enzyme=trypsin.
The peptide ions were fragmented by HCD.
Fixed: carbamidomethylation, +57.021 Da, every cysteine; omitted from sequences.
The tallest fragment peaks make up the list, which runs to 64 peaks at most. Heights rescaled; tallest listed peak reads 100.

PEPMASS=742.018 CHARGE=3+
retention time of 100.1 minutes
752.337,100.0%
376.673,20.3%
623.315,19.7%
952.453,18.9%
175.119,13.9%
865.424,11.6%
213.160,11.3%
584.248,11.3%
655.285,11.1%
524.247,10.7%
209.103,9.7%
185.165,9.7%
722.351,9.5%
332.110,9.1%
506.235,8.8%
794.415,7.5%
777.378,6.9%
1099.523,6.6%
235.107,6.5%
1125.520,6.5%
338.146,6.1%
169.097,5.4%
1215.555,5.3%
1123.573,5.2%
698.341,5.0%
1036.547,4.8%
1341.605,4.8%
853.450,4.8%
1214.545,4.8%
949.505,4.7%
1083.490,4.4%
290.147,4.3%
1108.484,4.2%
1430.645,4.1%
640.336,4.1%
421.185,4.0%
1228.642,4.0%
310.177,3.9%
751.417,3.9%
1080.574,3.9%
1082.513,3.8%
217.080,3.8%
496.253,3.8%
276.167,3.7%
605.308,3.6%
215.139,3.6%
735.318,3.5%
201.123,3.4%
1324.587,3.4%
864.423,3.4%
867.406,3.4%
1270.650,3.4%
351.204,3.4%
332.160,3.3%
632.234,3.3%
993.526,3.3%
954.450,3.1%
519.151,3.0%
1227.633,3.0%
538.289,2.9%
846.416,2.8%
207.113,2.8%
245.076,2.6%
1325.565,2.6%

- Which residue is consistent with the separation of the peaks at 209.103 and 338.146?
  The gap comes to 129.043. The residue that fits is glutamate (E), residue mass 129.043.

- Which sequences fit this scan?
  AHESVVK[+43.0058]SEDFSLPAYMDR, confident

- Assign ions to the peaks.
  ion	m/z
y1	175.119
y2	290.147
y3	421.185
y4	584.248
y5	655.285
y6	752.337
y6++	376.673
y7	865.424
y8	952.453
y9	1099.523
y10	1214.545
b2	209.103
b3	338.146
b5	524.247
b6	623.315
b7	794.415
b10	1125.520
y6-NH3	735.318
b5-H2O	506.235
b6-H2O	605.308
b8-NH3	864.423
b10-NH3	1108.484
b12-H2O	1341.605
a5	496.253
internal PA	169.097
internal SL	201.123
internal FS-CO	207.113
internal ES	217.080
internal FS	235.107
internal ED	245.076
internal SED	332.110
internal PAY	332.160
y10 isotope	1215.555

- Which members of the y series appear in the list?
  y1, y2, y3, y4, y5, y6, y7, y8, y9 and y10.

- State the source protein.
  Cytochrome c oxidase subunit 4 isoform 1, mitochondrial (COX4I1, P13073), residues 23 to 41.

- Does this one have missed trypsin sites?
  None present.

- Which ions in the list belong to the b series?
  b2, b3, b5, b6, b7 and b10.